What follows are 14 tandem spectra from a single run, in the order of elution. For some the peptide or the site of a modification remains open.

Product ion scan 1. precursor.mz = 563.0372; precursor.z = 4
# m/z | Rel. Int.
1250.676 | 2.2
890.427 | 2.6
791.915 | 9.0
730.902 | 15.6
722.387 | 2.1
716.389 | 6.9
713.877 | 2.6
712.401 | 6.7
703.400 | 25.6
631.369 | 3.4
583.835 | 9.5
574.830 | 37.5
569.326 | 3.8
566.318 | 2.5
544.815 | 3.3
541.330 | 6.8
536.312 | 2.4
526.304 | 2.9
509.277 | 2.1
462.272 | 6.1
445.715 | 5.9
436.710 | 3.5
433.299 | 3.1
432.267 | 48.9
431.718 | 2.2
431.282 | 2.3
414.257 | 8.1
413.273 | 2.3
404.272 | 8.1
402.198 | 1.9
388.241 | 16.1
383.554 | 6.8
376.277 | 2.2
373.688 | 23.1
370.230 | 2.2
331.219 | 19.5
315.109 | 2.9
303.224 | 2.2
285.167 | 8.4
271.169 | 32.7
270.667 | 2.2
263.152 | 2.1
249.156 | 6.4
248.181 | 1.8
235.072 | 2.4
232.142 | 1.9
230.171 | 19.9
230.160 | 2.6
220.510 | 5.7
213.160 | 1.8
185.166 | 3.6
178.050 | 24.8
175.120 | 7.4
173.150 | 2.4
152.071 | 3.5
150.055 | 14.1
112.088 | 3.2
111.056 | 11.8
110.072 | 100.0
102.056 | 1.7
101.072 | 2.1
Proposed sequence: unidentified
Measured neutral mass: 2248.120 Da

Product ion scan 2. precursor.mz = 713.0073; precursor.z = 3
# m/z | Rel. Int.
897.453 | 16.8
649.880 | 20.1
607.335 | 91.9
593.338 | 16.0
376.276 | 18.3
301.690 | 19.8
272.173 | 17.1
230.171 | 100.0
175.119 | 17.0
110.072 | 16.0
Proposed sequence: not identified
Measured neutral mass: 2136.000 Da

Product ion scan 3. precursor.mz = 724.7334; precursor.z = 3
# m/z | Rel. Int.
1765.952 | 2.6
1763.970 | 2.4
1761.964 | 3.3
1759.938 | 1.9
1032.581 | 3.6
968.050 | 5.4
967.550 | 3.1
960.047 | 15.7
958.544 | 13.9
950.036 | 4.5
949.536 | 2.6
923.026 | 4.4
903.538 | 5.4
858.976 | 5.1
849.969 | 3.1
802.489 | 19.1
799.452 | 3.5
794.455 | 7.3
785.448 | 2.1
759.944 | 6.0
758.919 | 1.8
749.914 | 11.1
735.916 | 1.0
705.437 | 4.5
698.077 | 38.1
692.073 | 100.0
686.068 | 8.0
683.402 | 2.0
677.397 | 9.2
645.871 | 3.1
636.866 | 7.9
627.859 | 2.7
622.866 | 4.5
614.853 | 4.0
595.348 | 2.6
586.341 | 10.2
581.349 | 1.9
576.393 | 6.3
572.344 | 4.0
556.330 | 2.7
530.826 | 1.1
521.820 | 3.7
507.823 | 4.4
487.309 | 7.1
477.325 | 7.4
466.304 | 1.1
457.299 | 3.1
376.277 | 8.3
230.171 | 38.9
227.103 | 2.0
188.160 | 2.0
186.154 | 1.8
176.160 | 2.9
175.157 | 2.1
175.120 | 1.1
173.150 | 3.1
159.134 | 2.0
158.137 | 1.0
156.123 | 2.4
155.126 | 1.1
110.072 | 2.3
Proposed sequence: [Acetyl]-RRRPPPGSRSTVAQSPPQR (prob. 35%)
Measured neutral mass: 2171.178 Da
Fragment annotation:
y1	175.120
b10-H2O 2+	586.341
b10 2+	595.348
b11-H2O 2+	636.866
b11 2+	645.871
b5	705.437
b6	802.489

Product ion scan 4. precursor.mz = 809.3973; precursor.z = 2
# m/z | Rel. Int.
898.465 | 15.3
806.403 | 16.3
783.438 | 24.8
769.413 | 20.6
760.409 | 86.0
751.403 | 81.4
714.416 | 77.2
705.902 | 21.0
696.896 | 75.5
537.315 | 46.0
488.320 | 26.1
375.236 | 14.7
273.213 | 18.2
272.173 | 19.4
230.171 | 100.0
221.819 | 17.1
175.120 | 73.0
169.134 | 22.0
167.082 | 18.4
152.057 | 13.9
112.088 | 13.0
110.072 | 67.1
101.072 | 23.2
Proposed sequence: no reliable match
Measured neutral mass: 1616.780 Da

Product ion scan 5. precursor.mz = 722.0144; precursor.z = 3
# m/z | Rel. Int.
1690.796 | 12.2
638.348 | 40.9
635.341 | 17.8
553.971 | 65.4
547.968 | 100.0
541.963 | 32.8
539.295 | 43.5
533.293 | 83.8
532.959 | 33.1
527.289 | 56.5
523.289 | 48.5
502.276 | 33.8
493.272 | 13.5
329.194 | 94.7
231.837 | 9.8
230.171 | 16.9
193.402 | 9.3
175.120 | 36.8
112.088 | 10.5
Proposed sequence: unidentified
Measured neutral mass: 2163.021 Da

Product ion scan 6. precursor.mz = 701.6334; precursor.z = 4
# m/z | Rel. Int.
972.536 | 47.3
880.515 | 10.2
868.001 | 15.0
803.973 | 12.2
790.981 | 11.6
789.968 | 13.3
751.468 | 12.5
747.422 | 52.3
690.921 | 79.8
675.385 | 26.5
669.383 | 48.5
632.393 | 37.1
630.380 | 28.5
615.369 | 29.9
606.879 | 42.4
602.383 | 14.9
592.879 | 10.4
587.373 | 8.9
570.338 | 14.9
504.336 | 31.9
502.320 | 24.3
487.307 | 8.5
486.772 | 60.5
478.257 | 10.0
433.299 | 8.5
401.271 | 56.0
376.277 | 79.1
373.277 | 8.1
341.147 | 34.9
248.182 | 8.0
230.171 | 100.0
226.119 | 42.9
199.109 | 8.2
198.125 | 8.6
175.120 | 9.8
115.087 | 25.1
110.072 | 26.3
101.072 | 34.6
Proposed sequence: none found
Measured neutral mass: 2802.504 Da

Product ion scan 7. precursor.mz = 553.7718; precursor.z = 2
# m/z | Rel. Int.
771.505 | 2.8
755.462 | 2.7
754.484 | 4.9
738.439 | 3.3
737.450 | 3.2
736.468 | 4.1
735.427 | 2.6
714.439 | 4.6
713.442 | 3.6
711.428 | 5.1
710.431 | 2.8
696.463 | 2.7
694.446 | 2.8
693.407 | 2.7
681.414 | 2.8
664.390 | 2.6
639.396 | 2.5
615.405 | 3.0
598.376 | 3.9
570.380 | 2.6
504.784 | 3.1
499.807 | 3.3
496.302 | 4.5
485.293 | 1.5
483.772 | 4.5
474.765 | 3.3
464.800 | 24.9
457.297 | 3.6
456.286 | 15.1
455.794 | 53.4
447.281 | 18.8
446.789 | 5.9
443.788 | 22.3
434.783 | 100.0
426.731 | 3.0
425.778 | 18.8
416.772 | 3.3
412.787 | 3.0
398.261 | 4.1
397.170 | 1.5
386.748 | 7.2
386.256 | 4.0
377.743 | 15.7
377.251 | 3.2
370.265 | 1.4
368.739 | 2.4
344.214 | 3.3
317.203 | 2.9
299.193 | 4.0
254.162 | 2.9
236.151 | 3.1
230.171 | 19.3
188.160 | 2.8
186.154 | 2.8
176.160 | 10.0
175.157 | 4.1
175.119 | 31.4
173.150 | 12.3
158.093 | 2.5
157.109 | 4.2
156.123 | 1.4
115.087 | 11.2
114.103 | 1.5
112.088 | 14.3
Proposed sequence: unknown
Measured neutral mass: 1105.529 Da

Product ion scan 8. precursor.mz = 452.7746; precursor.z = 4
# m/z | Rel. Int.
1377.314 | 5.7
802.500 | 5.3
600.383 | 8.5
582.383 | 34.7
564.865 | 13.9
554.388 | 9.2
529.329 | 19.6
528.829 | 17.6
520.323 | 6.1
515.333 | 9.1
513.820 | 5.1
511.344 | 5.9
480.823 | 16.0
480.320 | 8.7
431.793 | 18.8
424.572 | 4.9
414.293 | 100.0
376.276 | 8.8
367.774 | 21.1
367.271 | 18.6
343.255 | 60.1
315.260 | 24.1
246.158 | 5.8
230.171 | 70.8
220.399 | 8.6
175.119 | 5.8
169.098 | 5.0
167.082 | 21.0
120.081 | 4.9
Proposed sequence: unassigned
Measured neutral mass: 1807.069 Da

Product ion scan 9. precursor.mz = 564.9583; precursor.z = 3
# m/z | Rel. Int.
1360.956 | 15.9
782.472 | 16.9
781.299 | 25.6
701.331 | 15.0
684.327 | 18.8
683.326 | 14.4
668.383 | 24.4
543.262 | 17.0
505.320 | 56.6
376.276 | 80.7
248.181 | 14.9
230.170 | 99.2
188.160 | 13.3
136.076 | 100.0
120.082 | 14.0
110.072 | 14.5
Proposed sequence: unknown
Measured neutral mass: 1691.853 Da

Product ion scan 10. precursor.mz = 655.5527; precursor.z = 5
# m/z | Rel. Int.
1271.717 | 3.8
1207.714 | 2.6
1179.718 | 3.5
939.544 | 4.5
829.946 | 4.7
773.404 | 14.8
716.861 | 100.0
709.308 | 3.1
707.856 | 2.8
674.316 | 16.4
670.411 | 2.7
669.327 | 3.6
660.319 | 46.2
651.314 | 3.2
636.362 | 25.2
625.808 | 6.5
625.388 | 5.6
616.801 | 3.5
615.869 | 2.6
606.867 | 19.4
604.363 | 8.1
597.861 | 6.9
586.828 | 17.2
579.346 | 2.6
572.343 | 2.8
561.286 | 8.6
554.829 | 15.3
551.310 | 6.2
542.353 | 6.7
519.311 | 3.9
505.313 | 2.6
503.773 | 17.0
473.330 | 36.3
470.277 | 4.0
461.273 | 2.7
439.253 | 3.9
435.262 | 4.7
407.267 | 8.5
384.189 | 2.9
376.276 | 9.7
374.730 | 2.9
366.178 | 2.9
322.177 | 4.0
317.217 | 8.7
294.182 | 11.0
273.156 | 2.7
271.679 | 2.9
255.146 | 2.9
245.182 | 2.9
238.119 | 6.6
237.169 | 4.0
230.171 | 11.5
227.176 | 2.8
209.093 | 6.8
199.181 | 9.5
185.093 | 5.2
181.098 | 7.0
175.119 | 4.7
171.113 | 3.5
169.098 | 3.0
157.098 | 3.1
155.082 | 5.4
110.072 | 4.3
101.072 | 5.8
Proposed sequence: unknown
Measured neutral mass: 3272.727 Da

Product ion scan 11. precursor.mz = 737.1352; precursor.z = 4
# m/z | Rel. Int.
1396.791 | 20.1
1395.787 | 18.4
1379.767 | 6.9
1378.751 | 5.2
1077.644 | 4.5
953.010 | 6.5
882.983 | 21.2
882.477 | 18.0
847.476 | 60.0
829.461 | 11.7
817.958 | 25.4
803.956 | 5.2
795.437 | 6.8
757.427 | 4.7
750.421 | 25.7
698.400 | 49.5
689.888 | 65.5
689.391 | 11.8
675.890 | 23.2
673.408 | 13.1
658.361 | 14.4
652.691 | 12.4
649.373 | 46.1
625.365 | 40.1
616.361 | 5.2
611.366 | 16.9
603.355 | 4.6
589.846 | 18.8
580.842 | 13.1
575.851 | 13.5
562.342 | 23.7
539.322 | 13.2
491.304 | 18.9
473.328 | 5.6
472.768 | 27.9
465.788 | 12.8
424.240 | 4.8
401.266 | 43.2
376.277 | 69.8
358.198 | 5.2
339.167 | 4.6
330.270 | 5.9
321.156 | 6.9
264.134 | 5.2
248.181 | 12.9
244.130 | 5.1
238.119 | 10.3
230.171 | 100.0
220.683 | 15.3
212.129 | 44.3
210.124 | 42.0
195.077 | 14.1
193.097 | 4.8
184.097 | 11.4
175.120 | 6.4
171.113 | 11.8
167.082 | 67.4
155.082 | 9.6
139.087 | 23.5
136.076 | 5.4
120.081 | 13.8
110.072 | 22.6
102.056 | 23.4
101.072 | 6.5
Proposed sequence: no peptide assigned
Measured neutral mass: 2944.512 Da

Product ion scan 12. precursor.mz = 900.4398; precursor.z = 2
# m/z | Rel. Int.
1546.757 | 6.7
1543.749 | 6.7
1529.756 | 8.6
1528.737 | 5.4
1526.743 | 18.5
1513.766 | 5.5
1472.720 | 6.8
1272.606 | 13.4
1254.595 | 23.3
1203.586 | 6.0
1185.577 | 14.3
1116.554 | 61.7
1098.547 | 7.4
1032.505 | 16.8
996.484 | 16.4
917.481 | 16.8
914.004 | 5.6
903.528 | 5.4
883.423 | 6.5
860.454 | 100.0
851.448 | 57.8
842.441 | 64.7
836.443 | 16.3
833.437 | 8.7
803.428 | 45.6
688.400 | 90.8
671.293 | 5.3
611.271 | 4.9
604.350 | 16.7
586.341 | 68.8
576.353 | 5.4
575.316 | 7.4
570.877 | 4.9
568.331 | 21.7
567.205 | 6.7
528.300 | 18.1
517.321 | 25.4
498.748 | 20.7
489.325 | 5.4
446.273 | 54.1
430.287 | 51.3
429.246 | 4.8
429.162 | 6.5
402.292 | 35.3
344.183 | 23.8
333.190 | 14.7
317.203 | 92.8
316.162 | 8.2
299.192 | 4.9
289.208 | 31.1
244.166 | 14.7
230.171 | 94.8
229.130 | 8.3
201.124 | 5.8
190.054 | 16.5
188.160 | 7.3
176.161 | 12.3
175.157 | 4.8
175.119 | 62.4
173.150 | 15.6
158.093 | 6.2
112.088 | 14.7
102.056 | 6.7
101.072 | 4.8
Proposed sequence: no reliable match
Measured neutral mass: 1798.865 Da

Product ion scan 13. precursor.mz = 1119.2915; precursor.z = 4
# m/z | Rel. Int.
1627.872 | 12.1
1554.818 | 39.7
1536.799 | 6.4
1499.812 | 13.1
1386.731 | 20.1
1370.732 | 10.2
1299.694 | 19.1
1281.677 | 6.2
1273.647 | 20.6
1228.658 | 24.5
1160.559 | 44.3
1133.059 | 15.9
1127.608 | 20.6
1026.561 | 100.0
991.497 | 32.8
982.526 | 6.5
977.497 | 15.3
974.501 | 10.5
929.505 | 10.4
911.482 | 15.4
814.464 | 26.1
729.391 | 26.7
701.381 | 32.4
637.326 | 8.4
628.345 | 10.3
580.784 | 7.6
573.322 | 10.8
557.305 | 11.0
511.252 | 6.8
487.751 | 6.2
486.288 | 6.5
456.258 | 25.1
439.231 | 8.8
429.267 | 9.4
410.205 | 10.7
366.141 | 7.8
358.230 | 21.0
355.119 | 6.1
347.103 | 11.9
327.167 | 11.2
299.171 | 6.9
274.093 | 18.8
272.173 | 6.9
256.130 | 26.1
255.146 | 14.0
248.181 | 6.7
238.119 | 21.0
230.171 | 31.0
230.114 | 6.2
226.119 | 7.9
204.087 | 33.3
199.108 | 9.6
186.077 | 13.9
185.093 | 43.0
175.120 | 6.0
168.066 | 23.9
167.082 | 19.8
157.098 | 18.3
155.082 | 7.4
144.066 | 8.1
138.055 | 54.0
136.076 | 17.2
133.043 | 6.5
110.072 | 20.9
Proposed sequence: no peptide assigned
Measured neutral mass: 4473.137 Da

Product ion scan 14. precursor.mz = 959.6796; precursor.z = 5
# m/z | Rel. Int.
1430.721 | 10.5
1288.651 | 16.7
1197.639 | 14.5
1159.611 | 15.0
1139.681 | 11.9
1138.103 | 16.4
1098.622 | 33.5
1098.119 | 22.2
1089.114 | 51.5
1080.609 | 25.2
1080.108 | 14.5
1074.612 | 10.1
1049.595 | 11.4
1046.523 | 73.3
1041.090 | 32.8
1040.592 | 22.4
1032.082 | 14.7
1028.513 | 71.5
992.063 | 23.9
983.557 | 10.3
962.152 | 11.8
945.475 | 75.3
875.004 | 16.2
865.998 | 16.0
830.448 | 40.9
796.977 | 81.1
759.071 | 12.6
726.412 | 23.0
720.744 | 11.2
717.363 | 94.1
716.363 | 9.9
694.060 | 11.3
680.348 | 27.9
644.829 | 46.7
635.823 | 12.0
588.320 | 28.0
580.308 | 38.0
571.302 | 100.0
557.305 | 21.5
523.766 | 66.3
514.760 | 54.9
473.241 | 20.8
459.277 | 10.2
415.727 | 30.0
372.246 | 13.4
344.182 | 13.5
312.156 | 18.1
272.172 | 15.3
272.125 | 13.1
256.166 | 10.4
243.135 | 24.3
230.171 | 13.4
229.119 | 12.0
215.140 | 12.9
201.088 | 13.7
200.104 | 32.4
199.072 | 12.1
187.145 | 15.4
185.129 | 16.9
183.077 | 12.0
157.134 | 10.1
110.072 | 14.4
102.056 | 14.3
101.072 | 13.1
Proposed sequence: [TMT6plex]-AASEELDTIEAALAQAGS[Phospho]TEDGC[Carbamidomethyl]PPPHSSPSLRPK[TMT6plex]PTSQPR (prob. 90%)
Monoisotopic mass: 4793.3373 Da
Measured neutral mass: 4793.362 Da
Fragment annotation:
Q immonium	101.072
E immonium	102.056
H immonium	110.072
AL-CO internal	157.134
EA-H2O internal	183.077
AL internal	185.129
TI-CO internal	187.145
AQ internal	200.104
EA internal	201.088
TI internal	215.140
LD internal	229.119
whole tag	230.171
EL internal	243.135
AAL internal	256.166
EAA internal	272.125
y2	272.172
TIE internal	344.182
b2	372.246
b3	459.277
b4	588.320
b5	717.363
y12 2+	796.977
b6	830.448
y14-H2O 2+	875.004
b7	945.475
y16-H2O 2+	992.063
b8-H2O	1028.513
y17-H2O 2+	1040.592
y17-H2O 2+ 13C	1041.090
b8	1046.523
y17 2+	1049.595
y18-H2O 2+	1089.114
y18 2+	1098.119
y18 2+ 13C	1098.622
y8	1139.681
b9	1159.611
y20-H2O 2+	1197.639
b10	1288.651
b12	1430.721

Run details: Sample origin: Mus musculus. Conditions of this sample: method: TMT labelled, phosphopeptide enrichment, LC-MS/MS. The protein sample was treated with trypsin for digestion. MS2 fragmentation method: HCD.